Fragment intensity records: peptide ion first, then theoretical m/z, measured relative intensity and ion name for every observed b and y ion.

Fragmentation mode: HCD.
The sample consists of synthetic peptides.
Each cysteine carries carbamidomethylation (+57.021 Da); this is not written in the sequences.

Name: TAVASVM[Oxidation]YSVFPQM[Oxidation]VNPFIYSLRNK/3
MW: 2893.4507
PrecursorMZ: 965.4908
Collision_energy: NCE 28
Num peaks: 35
147.113 43 y1
173.092 999 b2
261.156 57 y2
272.160 928 b3
343.198 257 b4
417.257 86 y3
430.230 157 b5
529.298 71 b6
530.341 71 y4
569.324 200 y9²⁺
617.373 328 y5
626.346 114 y10²⁺
749.398 43 y12²⁺
780.436 614 y6
839.397 57 b8
861.953 785 y14²⁺
893.520 214 y7
926.429 29 b9
935.488 485 y15²⁺
985.022 114 y16²⁺
1028.538 214 y17²⁺
1040.589 86 y8
1110.070 214 y18²⁺
1137.641 728 y9
1183.587 214 y19²⁺
1233.121 57 y20²⁺
1251.684 371 y10
1269.618 29 b12
1276.637 157 y21²⁺
1312.156 71 y22²⁺
1350.753 143 y11
1497.788 43 y12
1625.847 29 y13
1722.900 214 y14
1869.968 43 y15

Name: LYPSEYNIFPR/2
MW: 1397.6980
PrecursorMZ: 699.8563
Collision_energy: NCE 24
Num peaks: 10
272.172 20 y2
277.155 60 b2
419.240 30 y3
561.783 999 y9²⁺
643.314 40 y10²⁺
646.367 20 y5
809.430 30 y6
938.473 20 y7
1025.505 30 y8
1122.558 150 y9

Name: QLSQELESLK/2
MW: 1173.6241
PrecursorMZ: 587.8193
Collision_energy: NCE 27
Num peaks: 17
147.113 310 y1
242.150 440 b2
260.197 130 y2
329.182 180 b3
347.229 519 y3
423.732 110 y7²⁺
457.241 10 b4
467.248 290 y8²⁺
476.271 430 y4
523.790 20 y9²⁺
586.283 20 b5
589.356 549 y5
718.398 619 y6
846.457 190 y7
933.489 999 y8
1028.526 10 b9
1046.573 80 y9

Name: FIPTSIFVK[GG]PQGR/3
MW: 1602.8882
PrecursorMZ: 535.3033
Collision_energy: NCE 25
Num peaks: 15
229.130 50 y4²⁺
261.160 140 b2
350.198 30 y5²⁺
399.733 20 y6²⁺
457.252 290 y4
473.267 20 y7²⁺
546.292 60 b5
573.325 30 y9²⁺
623.849 30 y10²⁺
672.375 999 y11²⁺
699.390 90 y5
798.458 70 y6
945.526 100 y7
1058.611 20 y8
1145.643 30 y9

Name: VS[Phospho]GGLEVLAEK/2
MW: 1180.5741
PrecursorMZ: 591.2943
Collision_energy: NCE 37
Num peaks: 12
147.113 539 y1
267.074 140 b2
276.155 410 y2
347.193 999 y3
381.117 40 b4
460.277 999 y4
559.345 749 y5
688.388 939 y6
801.472 180 y7
858.493 250 y8
915.515 200 y9
1082.513 40 y10

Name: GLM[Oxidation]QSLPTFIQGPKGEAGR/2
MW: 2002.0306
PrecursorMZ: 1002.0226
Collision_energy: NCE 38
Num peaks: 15
171.113 120 b2
175.119 180 y1
303.178 160 y3
318.148 210 b3
489.242 150 y5
533.239 60 b5
679.365 100 y13²⁺
714.389 160 y7
771.411 350 y8
899.469 220 y9
1012.553 160 y10
1159.622 110 y11
1260.670 50 y12
1357.722 999 y13
1470.806 40 y14

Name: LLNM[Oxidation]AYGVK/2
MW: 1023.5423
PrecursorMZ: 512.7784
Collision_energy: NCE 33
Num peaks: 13
147.113 210 y1
227.175 240 b2
246.181 50 y2
303.203 250 y3
341.218 70 b3
399.694 80 y7²⁺
456.236 80 y8²⁺
466.266 300 y4
488.254 20 b4
537.303 320 y5
684.339 210 y6
798.381 999 y7
911.466 260 y8

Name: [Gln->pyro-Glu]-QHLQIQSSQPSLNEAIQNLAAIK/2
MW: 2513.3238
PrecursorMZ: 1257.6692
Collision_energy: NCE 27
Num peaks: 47
147.113 60 y1
249.098 100 b2
260.197 120 y2
331.234 260 y3
362.182 180 b3
402.271 260 y4
490.241 929 b4
515.355 90 y5
603.325 789 b5
629.398 160 y6
731.383 539 b6
741.420 10 y14²⁺
757.457 260 y7
787.384 20 b14²⁺
818.416 210 b7
822.902 30 b15²⁺
870.541 110 y8
879.444 20 b16²⁺
905.448 90 b8
941.578 130 y9
943.474 10 b17²⁺
956.510 20 y18²⁺
1000.495 60 b18²⁺
1013.052 20 y19²⁺
1033.506 799 b9
1057.037 200 b19²⁺
1070.620 80 y10
1077.082 40 y20²⁺
1092.556 50 b20²⁺
1128.074 40 b21²⁺
1130.559 20 b10
1133.624 30 y21²⁺
1184.663 180 y11
1217.591 30 b11
1297.747 60 y12
1330.675 60 b12
1384.779 60 y13
1444.718 50 b13
1481.832 999 y14
1573.760 50 b14
1609.891 100 y15
1644.798 60 b15
1696.923 130 y16
1757.882 80 b16
1783.955 220 y17
1885.940 40 b17
1912.013 130 y18

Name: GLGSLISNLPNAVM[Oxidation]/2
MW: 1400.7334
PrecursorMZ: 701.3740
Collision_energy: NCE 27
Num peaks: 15
166.053 999 y1
228.134 70 b3
265.122 200 y2
315.166 90 b4
428.250 150 b5
541.334 80 b6
547.254 719 y5
628.366 80 b7
660.339 120 y6
855.493 200 b9
861.413 180 y8
974.498 90 y9
1066.589 80 b11
1137.626 110 b12
1236.695 100 b13

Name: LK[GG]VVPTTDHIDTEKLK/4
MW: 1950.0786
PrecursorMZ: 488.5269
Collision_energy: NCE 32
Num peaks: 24
147.113 180 y1
228.152 20 b3²⁺
260.197 190 y2
309.695 20 y5²⁺
356.229 310 b2
388.292 100 y3
423.750 20 y7²⁺
455.298 879 b3
466.581 180 y12³⁺
492.280 220 y8²⁺
517.334 40 y4
549.793 90 y9²⁺
554.366 310 b4
600.317 270 y10²⁺
618.382 150 y5
650.841 390 y11²⁺
699.367 999 y12²⁺
733.409 270 y6
748.901 20 y13²⁺
846.493 150 y7
983.552 110 y8
1098.579 40 y9
1199.627 60 y10
1300.674 20 y11

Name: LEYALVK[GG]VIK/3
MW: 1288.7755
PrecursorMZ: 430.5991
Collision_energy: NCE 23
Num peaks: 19
147.113 360 y1
243.134 649 b2
260.197 340 y2
301.205 110 y4²⁺
350.739 150 y5²⁺
359.265 330 y3
406.197 150 b3
407.281 120 y6²⁺
442.800 100 y7²⁺
477.234 400 b4
524.332 789 y8²⁺
590.318 440 b5
601.403 999 y4
689.387 200 b6
700.472 450 y5
813.556 300 y6
884.593 130 y7
931.525 50 b7
1030.593 70 b8

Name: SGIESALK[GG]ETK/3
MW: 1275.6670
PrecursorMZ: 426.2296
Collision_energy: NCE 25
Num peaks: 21
145.061 300 b2
147.113 350 y1
248.160 410 y2
258.145 210 b3
310.174 70 y4²⁺
366.716 300 y5²⁺
377.203 300 y3
387.187 100 b4
402.235 110 y6²⁺
445.751 130 y7²⁺
474.219 70 b5
510.272 230 y8²⁺
545.257 160 b6
566.814 300 y9²⁺
595.325 220 y10²⁺
619.341 999 y4
658.341 70 b7
732.425 450 y5
803.462 210 y6
890.494 410 y7
1019.537 180 y8

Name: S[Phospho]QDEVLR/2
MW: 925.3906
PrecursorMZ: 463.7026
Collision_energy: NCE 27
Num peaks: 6
175.119 260 y1
288.203 230 y2
387.271 290 y3
516.314 709 y4
631.341 999 y5
759.400 80 y6

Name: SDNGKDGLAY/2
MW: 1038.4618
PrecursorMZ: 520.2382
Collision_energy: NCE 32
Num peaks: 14
182.081 999 y1
203.066 230 b2
253.118 300 y2
317.109 10 b3
374.131 30 b4
419.209 100 y8²⁺
502.226 20 b5
617.253 40 b6
666.346 40 y6
674.274 80 b7
723.367 100 y7
787.358 170 b8
837.410 110 y8
858.395 120 b9